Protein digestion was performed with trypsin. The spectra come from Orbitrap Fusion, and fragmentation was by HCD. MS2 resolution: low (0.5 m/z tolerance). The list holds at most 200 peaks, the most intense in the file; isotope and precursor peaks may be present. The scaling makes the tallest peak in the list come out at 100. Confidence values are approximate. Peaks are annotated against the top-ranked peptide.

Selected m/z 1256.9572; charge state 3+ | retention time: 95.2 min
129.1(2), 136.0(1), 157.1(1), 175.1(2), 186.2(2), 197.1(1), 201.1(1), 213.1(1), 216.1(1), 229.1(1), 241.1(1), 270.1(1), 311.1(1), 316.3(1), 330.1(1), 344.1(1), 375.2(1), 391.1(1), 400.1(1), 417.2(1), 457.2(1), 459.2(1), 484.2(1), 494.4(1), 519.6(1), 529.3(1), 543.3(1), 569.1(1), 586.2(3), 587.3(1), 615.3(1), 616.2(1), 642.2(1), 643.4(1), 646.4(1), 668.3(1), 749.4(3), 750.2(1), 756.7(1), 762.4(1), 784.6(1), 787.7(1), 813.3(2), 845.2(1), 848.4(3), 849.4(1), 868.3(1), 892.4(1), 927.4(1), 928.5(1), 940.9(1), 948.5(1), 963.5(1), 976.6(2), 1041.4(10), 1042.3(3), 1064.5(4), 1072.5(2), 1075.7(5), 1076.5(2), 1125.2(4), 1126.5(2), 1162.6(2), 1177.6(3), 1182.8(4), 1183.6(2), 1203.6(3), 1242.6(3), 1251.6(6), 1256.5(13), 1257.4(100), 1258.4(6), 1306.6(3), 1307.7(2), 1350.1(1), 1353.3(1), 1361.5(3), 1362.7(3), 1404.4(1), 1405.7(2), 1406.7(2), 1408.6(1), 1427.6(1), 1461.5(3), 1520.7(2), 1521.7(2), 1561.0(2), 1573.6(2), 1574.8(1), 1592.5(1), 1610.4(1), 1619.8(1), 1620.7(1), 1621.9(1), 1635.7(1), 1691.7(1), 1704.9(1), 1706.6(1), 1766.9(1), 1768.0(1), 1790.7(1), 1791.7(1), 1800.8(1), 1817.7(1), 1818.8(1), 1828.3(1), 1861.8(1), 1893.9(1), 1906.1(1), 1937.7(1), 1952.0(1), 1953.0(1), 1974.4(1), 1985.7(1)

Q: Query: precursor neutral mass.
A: First m/z − 1.00728, then × 3: 3767.850 Da.

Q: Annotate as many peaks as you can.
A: 136.0 is Imm-Y, 157.1 is y1-H2O+, 175.1 is y1+, 213.1 is b2-H2O+, 270.1 is y2-H2O+, 375.2 is y3+, 459.2 is b4+, 586.2 is y5+, 587.3 is y5+ 13C, 615.3 is b5+, 749.4 is y6+, 750.2 is y6+ 13C, 787.7 is b14++, 813.3 is b7+, 848.4 is y7+, 849.4 is y7+ 13C, 927.4 is b8+, 963.5 is y8+, 976.6 is y17++, 1064.5 is y9+, 1075.7 is b19++, 1125.2 is b20++, 1177.6 is y10+, 1182.8 is b21++, 1203.6 is b10+, 1242.6 is b11-H2O+, 1306.6 is y11+, 1307.7 is y11+ 13C, 1353.3 is b24++, 1361.5 is b12+, 1362.7 is b12+ 13C, 1405.7 is y12+, 1406.7 is y12+ 13C, 1461.5 is b26++, 1520.7 is y13+, 1521.7 is y13+ 13C, 1573.6 is b14+, 1574.8 is b14+ 13C, 1592.5 is b28++, 1619.8 is y14+, 1620.7 is y14+ 13C, 1766.9 is y15+, 1768.0 is y15+ 13C, 1800.8 is b16-NH3+, 1817.7 is b16+, 1818.8 is b16+ 13C, 1952.0 is y17+, 1953.0 is y17+ 13C

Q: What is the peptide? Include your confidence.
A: TENNRVVNFEGTPDMIGKFVDVEITDVYPNSLR [99%]

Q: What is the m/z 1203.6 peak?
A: That peak, m/z 1203.6, is b10+: the first 10 residues (TENNRVVNFE), charge 1+.